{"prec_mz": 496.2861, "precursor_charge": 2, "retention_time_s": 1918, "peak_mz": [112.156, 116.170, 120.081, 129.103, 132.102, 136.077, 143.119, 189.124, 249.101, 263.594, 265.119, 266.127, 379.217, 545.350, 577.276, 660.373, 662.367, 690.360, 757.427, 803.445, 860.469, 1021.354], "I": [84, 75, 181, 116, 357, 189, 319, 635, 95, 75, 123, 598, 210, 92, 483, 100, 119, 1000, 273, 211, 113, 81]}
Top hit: HQPVDLIGL (almost certain)
Mods: none | Theoretical neutral mass: 990.5498 Da | Matched intensity: 65% | Bonds covered: 5 of 8 | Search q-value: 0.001 | Source protein: Acyl-CoA dehydrogenase (SAMN02745219_01816, A0A1M6GSH8) | Precursor neutral mass: 990.558 Da | Specificity: one end was not made by the enzyme | Stretches of unproven order: H1-Q2, P3-D5
What each peak is:
- 132.102: y1
- 189.124: y2
- 249.101: b2-NH3
- 266.127: b2
- 577.276: b5
- 662.367: a6
- 690.360: b6
- 803.445: b7
- 860.469: b8

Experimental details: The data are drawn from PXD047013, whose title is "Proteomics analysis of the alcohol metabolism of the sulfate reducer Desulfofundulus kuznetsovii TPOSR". Source organism: Desulfofundulus sp. TPOSR. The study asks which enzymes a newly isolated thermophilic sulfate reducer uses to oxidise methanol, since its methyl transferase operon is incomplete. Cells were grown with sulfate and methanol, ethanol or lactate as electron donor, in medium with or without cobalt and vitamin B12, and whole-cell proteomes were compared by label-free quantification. Sample conditions: strain: TPOSR (DSM 110707); genome: GCF_011393055.1; material: cells; treatment: methanol (20 mM) as electron donor; time: mid-exponential phase. Protein cleavage by trypsin. Fragment spectra were generated by HCD and measured on Orbitrap Exploris 480.